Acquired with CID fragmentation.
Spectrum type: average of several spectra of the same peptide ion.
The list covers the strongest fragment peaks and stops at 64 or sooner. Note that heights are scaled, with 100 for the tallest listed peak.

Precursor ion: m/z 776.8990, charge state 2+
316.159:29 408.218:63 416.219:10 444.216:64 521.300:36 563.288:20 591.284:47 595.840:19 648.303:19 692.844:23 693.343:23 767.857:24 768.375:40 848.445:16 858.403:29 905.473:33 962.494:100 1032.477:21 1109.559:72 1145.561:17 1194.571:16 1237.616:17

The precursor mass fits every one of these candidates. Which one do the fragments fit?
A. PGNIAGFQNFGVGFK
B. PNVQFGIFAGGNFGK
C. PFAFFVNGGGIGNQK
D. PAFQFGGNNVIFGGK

Candidate D, PAFQFGGNNVIFGGK. b and y ions matched to peaks: 1 for A, 0 for B, 2 for C and 14 for D.

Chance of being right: 0.99
Ions assigned: b3+ = 316.159, y4+ = 408.218, y8-NH3++ = 416.219, b4+ = 444.216, y5+ = 521.300, a5+ = 563.288, b5+ = 591.284, b6+ = 648.303, y13++ = 692.844, y13++ iso1 = 693.343, precursor-NH3++ = 768.375, y8+ = 848.445, y9+ = 905.473, y10+ = 962.494, b10+ = 1032.477, y11+ = 1109.559, b11+ = 1145.561, y12+ = 1237.616